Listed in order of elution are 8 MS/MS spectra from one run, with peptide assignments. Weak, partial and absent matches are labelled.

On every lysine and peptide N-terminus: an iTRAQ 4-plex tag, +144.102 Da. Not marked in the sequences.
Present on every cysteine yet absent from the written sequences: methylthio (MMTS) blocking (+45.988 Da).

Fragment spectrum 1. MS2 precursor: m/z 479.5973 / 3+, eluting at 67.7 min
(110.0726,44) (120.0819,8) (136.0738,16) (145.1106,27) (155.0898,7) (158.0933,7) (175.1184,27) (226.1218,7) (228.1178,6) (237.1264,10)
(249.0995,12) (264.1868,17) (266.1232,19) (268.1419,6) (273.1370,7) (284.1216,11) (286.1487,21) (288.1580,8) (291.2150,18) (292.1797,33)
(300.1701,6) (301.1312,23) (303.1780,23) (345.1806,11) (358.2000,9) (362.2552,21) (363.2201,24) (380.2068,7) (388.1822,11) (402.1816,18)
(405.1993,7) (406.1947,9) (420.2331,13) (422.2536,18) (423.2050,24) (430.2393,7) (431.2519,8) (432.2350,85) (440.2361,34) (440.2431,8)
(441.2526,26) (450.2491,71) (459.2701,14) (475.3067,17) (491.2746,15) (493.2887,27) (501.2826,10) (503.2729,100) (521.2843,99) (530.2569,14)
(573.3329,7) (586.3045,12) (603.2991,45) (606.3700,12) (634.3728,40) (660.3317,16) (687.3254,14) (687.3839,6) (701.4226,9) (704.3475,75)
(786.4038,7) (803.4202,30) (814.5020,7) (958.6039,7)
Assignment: FASALVTYHQR - confident, 99%
PTMs: only the fixed ones
Elemental formula: C63[13C]3H101N18[15N]O17
Monoisotopic mass: 1435.7694 Da
Intensity explained: 72%
Measured neutral mass: 1435.770 Da
Residues whose order the peaks leave open: none
Labelled peaks: 503.2729 [b(4)-H2O], 521.2843 [b(4)], 432.2350 [b(3)-H2O], 704.3475 [y(5)], 450.2491 [b(3)], 603.2991 [y(4)], 110.0726 [immonium H], 634.3728 [b(5)], 440.2361 [y(3)], 292.1797 [b(1)], 803.4202 [y(6)], 145.1106 [cleaved tag], 493.2887 [a(4)], 175.1184 [y(1)], 363.2201 [b(2)], 423.2050 [y(3)-NH3], 303.1780 [y(2)], 301.1312 [YH internal], 286.1487 [y(2)-NH3], 266.1232 [HQ internal], 422.2536 [a(3)], 264.1868 [a(1)], 136.0738 [immonium Y], 687.3254 [y(5)-NH3], 606.3700 [a(5)], 120.0819 [immonium F], 158.0933 [y(1)-NH3], 273.1370 [YH-CO internal], 786.4038 [y(6)-NH3]

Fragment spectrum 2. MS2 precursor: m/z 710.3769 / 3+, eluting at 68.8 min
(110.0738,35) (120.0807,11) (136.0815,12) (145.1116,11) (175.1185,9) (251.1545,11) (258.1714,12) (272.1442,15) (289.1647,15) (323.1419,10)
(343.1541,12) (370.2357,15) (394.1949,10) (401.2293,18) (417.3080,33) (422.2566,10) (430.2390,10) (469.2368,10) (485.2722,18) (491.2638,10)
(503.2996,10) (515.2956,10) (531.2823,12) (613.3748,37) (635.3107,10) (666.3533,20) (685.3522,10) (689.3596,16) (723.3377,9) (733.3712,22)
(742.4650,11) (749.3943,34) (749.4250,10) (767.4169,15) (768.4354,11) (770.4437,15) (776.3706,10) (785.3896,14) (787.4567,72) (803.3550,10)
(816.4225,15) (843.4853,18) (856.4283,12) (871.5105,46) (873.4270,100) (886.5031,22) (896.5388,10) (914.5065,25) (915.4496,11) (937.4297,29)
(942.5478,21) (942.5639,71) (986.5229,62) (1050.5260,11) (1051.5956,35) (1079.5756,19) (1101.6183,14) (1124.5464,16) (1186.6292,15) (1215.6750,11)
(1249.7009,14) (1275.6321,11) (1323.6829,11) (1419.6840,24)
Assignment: KPVEEAHLGM(+15.99)AMLENR - likely, 80%; KPVEEAHLGMAM(+15.99)LENR - unlikely, 15%
Organism: Acidithiobacillus ferrooxidans
Measured neutral mass: 2128.109 Da
Labelled peaks, assuming the first: 873.4270 [y(8)-CH4SO], 871.5105 [b(5)], 110.0738 [immonium H], 417.3080 [b(1)], 937.4297 [y(8)], 733.3712 [y(6)], 942.5478 [b(6)], 289.1647 [y(2)], 1249.7009 [b(9)], 531.2823 [y(4)], 1050.5260 [y(9)], 742.4650 [b(4)], 175.1185 [y(1)]

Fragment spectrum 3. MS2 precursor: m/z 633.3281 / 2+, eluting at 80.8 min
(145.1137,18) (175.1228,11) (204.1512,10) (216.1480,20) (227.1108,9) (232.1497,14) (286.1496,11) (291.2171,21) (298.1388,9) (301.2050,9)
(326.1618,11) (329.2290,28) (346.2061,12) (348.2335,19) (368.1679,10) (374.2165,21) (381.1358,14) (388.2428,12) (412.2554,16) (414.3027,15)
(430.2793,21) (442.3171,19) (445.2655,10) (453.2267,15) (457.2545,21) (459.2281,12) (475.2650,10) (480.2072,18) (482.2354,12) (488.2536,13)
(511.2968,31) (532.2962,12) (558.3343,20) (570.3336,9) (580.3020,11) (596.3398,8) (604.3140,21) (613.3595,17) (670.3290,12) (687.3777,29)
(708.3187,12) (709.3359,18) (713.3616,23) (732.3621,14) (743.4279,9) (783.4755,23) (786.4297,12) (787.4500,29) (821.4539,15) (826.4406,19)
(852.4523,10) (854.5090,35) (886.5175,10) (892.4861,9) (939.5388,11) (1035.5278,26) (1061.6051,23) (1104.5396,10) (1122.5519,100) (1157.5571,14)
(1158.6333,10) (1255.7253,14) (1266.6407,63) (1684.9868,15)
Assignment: SCVVELAAQR - probable, 90%
PTMs: only the fixed ones
Elemental formula: C49[13C]3H92N15[15N]O16S2
Monoisotopic mass: 1264.6390 Da
Intensity explained: 11%
Organism: Acidithiobacillus ferrooxidans
Measured neutral mass: 1264.642 Da
Residues whose order the peaks leave open: S1-C2, L6-A7, A8-R10
Labelled peaks: 687.3777 [y(6)], 374.2165 [y(3)], 558.3343 [y(5)], 480.2072 [b(3)], 381.1358 [b(2)], 708.3187 [b(5)], 286.1496 [y(2)-NH3]

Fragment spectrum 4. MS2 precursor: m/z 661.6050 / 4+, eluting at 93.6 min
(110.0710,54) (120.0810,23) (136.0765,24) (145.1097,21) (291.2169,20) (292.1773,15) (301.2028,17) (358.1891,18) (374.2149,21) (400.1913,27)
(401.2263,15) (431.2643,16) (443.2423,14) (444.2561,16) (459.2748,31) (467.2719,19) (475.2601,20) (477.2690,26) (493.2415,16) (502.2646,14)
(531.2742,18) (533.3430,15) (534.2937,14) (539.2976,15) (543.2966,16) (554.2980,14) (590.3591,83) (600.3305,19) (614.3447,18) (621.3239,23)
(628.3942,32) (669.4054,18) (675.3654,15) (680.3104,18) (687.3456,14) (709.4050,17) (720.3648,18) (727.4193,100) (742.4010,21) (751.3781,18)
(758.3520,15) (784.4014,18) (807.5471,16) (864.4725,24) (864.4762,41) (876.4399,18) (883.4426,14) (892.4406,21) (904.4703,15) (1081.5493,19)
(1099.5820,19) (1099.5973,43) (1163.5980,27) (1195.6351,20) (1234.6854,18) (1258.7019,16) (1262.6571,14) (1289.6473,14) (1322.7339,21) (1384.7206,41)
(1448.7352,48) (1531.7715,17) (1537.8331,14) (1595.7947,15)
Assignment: AGM(+15.99)KPTSEGVADFLAHHGKEL - probable, 90%
PTMs: oxidation on M3
Elemental formula: C108[13C]9H187N30[15N]3O34S
Monoisotopic mass: 2642.3852 Da
Intensity explained: 39%
Measured neutral mass: 2642.391 Da
Residues whose order the peaks leave open: A1-E8, A11-D12, L14-A15, K19-L21
Labelled peaks: 727.4193 [y(5)], 590.3591 [y(4)], 110.0710 [immonium H], 1448.7352 [b(12)], 1099.5973 [b(9)-CH4SO], 864.4762 [y(6)], 1384.7206 [b(12)-CH4SO], 1163.5980 [b(9)], 120.0810 [immonium F], 145.1097 [cleaved tag], 709.4050 [y(5)-H2O], 533.3430 [y(3)], 675.3654 [b(4)-NH3], 1595.7947 [b(13)], 1262.6571 [b(10)], 1537.8331 [y(13)]

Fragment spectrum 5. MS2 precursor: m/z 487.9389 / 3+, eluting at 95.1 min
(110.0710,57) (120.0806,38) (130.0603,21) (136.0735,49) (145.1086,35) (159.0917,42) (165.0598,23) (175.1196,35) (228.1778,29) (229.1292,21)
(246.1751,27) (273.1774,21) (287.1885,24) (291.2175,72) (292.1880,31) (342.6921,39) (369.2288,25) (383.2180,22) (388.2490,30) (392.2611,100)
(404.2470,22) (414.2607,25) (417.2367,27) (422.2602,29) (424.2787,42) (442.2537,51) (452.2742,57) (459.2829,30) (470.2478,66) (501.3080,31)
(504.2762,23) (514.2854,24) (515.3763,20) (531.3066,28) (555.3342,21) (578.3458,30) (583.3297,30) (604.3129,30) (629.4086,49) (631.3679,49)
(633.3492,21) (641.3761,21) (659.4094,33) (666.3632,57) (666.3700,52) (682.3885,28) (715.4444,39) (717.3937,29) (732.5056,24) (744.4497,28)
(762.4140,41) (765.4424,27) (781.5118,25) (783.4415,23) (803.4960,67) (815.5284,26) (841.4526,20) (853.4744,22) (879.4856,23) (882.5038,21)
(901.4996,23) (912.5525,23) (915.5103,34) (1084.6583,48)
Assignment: TSHITVVVAEVY - probable, 90%
PTMs: only the fixed ones
Elemental formula: C64[13C]3H108N15[15N]O20
Monoisotopic mass: 1460.7997 Da
Intensity explained: 24%
Organism: Acidithiobacillus ferrooxidans
Measured neutral mass: 1460.795 Da
Residues whose order the peaks leave open: T1-H3, V8-Y12
Labelled peaks: 470.2478 [b(3)], 110.0710 [immonium H], 666.3700 [b(5)-H2O], 442.2537 [a(3)], 136.0735 [immonium Y], 342.6921 [b(5)++], 145.1086 [cleaved tag], 583.3297 [b(4)], 765.4424 [b(6)-H2O], 783.4415 [b(6)], 879.4856 [y(8)], 383.2180 [b(6)-H2O++], 555.3342 [a(4)], 882.5038 [b(7)]

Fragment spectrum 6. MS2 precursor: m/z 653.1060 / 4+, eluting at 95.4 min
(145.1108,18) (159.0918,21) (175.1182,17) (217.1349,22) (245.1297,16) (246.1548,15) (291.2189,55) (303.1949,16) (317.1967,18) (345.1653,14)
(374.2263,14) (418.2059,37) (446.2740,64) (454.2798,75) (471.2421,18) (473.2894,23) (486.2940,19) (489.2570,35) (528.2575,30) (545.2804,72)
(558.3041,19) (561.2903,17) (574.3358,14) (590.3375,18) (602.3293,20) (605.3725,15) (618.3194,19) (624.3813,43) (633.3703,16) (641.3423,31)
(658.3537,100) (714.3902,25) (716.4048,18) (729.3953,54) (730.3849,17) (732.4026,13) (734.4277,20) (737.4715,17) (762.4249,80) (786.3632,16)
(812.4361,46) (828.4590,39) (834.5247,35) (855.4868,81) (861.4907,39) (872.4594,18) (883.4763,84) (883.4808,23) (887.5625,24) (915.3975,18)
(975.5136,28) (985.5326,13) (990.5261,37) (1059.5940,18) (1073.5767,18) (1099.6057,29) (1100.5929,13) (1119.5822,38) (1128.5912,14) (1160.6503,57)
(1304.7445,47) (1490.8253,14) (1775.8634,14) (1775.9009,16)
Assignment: SKEEVEEWAQRDPIGIYK - confident, 99%
PTMs: only the fixed ones
Elemental formula: C109[13C]9H185N28[15N]3O35
Monoisotopic mass: 2608.3862 Da
Intensity explained: 30%
Organism: Acidithiobacillus ferrooxidans
Measured neutral mass: 2608.395 Da
Residues whose order the peaks leave open: S1-E3, A9-D12, G15-I16
Labelled peaks: 762.4249 [b(4)], 454.2798 [y(2)], 291.2189 [y(1)], 1304.7445 [y(10)], 624.3813 [y(4)], 861.4907 [b(5)], 1119.5822 [b(7)], 990.5261 [b(6)], 834.5247 [y(6)], 159.0918 [immonium W], 734.4277 [a(4)], 317.1967 [b(3)++], 145.1108 [cleaved tag], 737.4715 [y(5)], 633.3703 [b(3)], 1490.8253 [y(11)], 1775.8634 [b(12)]

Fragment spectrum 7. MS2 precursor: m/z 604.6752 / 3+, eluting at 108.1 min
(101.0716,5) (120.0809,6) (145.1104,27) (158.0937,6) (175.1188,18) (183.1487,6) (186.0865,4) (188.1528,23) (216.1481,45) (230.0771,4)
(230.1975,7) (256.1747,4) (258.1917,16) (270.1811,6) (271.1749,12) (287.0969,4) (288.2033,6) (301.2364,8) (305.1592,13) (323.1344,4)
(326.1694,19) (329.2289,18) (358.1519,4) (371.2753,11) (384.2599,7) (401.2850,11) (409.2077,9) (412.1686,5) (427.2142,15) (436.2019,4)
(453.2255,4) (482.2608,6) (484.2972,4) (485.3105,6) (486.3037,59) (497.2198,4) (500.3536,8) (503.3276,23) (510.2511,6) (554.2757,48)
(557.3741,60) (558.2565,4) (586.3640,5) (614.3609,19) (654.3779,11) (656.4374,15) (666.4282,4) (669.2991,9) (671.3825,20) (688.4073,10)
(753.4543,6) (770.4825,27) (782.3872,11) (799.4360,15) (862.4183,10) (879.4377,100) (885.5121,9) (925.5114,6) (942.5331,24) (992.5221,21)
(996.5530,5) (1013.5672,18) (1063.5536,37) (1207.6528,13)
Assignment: ILDQGQAGDNVGVLLR - confident, 99%
PTMs: only the fixed ones
Elemental formula: C75[13C]3H134N23[15N]O25
Monoisotopic mass: 1811.0023 Da
Intensity explained: 46%
Measured neutral mass: 1811.004 Da
Residues whose order the peaks leave open: none
Labelled peaks: 557.3741 [y(5)], 486.3037 [b(3)], 770.4825 [y(7)], 145.1104 [cleaved tag], 942.5331 [y(9)], 671.3825 [b(5)], 614.3609 [b(4)], 175.1188 [y(1)], 1013.5672 [y(10)], 258.1917 [b(1)], 799.4360 [b(6)], 656.4374 [y(6)], 271.1749 [y(2)-NH3], 371.2753 [b(2)], 401.2850 [y(3)], 885.5121 [y(8)], 500.3536 [y(4)], 230.1975 [a(1)], 384.2599 [y(3)-NH3], 270.1811 [GVL internal], 158.0937 [y(1)-NH3], 753.4543 [y(7)-NH3], 288.2033 [y(2)], 925.5114 [y(9)-NH3], 586.3640 [a(4)], 996.5530 [y(10)-NH3], 101.0716 [immonium Q], 287.0969 [GDN internal], 186.0865 [QG internal], 230.0771 [DN internal]

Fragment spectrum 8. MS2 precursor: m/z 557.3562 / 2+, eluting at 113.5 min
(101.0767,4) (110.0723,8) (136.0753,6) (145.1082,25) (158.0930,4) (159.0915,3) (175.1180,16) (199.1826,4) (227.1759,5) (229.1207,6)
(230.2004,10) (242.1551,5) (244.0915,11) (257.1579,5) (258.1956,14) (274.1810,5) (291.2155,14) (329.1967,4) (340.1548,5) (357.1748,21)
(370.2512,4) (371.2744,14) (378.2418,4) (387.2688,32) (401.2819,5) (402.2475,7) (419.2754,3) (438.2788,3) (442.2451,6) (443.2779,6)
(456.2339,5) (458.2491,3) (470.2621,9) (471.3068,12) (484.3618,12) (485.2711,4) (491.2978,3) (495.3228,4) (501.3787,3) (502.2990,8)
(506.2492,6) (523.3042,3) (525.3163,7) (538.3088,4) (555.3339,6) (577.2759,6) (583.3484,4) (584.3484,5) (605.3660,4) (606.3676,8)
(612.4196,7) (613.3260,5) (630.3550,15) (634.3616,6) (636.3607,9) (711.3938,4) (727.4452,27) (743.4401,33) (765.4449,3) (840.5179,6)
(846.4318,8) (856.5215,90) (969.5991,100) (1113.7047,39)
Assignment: ILLQDLVR - confident, 99%
PTMs: only the fixed ones
Elemental formula: C48[13C]3H92N13[15N]O13
Monoisotopic mass: 1112.7039 Da
Intensity explained: 57%
Organism: Acidithiobacillus ferrooxidans
Measured neutral mass: 1112.698 Da
Residues whose order the peaks leave open: none
Labelled peaks: 856.5215 [y(7)], 1113.7047 [precursor], 743.4401 [y(6)], 387.2688 [y(3)], 727.4452 [b(5)], 145.1082 [cleaved tag], 357.1748 [LQD internal], 175.1180 [y(1)], 630.3550 [y(5)], 258.1956 [b(1)], 371.2744 [b(2)], 484.3618 [b(3)], 244.0915 [QD internal], 230.2004 [a(1)], 470.2621 [LLQD internal], 502.2990 [y(4)], 612.4196 [b(4)], 840.5179 [b(6)], 257.1579 [y(2)-NH3], 227.1759 [LL internal], 613.3260 [y(5)-NH3], 485.2711 [y(4)-NH3], 370.2512 [y(3)-NH3], 158.0930 [y(1)-NH3]

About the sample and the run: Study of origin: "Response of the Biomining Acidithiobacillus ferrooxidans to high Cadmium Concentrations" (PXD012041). Sample source (organism): Acidithiobacillus ferrooxidans ATCC 53993. Conditions of this sample: strain: ATCC 53993; material: cells; itraq mix: control (114), adapted to 100 mM CdSO4 (115), 60 min shock in 75 mM CdSO4 (116). Cleaved with trypsin. The mass spectrometer used for acquisition was TripleTOF 5600.